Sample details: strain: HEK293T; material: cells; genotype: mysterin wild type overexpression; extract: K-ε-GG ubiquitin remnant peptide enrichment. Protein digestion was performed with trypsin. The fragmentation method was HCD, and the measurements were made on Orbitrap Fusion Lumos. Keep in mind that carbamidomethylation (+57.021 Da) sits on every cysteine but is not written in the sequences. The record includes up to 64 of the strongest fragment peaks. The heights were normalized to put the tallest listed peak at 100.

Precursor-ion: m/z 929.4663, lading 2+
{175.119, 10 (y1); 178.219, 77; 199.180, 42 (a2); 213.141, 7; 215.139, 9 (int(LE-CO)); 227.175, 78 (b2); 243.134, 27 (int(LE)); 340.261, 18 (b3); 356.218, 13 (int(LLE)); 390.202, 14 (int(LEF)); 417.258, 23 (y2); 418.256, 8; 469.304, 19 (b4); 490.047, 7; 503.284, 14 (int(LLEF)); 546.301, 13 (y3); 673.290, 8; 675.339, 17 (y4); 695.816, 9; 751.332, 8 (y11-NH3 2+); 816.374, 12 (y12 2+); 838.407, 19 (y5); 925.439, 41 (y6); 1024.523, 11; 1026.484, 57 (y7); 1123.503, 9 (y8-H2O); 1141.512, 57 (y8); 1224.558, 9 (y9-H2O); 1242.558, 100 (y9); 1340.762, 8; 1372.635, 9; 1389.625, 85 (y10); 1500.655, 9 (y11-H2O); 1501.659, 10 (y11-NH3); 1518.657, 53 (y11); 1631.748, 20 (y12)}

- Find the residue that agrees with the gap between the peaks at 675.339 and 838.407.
  That is a gap of 163.068, so it matches tyrosine (Y) (residue mass 163.063).

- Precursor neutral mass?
  Taking the proton mass 1.00728 off the m/z and then multiplying by 2 gives 1856.918 Da.

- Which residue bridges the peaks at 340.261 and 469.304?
  The observed gap, 129.043, agrees with the residue mass of glutamate (E), 129.043.

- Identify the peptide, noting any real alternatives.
  1. LLLEFTDTSYEEK(gg)R [almost certain]